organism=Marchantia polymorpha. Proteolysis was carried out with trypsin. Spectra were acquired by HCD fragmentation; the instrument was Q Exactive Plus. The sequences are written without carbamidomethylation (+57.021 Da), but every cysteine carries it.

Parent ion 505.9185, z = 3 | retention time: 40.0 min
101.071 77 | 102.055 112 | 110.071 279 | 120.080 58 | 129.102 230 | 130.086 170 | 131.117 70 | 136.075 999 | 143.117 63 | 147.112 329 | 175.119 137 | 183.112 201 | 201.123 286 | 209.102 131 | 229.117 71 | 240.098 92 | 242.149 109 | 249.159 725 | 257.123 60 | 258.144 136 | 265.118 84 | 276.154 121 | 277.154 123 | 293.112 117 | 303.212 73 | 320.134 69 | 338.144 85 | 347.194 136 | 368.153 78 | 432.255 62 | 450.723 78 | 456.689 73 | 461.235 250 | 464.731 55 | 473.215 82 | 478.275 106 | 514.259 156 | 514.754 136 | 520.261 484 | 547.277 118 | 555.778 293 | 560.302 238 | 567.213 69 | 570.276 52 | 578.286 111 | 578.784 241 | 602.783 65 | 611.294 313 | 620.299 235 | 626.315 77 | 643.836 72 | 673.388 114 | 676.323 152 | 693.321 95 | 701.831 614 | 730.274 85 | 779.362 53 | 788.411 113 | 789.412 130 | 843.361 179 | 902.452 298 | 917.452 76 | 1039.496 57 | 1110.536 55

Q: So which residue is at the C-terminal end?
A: K (lysine).

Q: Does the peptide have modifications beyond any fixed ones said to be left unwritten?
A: No modification to report.

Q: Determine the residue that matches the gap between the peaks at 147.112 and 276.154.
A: Observed difference: 129.042. Matching residue: glutamate (E). Residue mass: 129.043.

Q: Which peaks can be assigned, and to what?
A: 147.112 y1 +K, 276.154 y2 +E, 347.194 y3 +A, 461.235 y4 +N, 560.302 y5 +V, 673.388 y6 +I, 788.411 y7 +D, 902.452 y8 +N, 520.261 y9++ +H, 555.778 y10++ +A, 620.299 y11++ +E, 701.831 y12++ +Y, 277.154 b2 +LY, 843.361 b7, 129.102 y1-H2O, 130.086 y1-NH3, 258.144 y2-H2O, 611.294 y11-H2O++, 693.321 y12-NH3++, 676.323 b12-H2O++, 249.159 a2, 201.123 internal DI-CO, 209.102 internal AH, 229.117 internal DI, 265.118 internal YE-CO, 293.112 internal YE, 320.134 internal EAH-H2O, 338.144 internal EAH, 102.055 imm(E), 110.071 imm(H), 136.075 imm(Y)

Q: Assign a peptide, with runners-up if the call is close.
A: {"LYEAHNDIVNAEK": 0.99}

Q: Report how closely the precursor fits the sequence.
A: The error is -1.9 ppm, given a calculated m/z of 505.9195.